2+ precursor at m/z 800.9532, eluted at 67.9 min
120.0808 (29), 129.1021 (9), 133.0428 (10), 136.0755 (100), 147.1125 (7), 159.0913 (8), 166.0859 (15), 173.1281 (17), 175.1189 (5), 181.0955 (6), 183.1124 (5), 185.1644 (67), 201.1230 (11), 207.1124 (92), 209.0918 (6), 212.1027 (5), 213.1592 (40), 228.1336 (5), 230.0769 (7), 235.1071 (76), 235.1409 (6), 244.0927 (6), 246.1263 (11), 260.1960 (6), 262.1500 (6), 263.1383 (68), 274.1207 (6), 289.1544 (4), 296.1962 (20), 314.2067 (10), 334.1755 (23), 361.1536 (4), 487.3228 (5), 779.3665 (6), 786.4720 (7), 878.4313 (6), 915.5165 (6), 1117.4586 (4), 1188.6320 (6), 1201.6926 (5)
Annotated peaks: y1+ (147.1125) | y2+ (260.1960) | y4+ (487.3228) | y7+ (786.4720) | y8+ (915.5165) | y10+ (1188.6320) | b2+ (213.1592) | b3+ (314.2067) | y1-H2O+ (129.1021) | b3-H2O+ (296.1962) | a2+ (185.1644) | int(TVC[Carbamidomethyl]) (361.1536) | imm. C(cam) (133.0428)
Ranking:
1) IVTVC[Carbamidomethyl]LEGLENILK [near certain]
Chemical formula: C71H125N17O22S
Bonds covered: 8 of 13
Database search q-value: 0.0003
Stretches of unproven order: I1-V2, C5-L6, G8-E10, N11-I12

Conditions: The sample was digested using trypsin. Frag. method: HCD.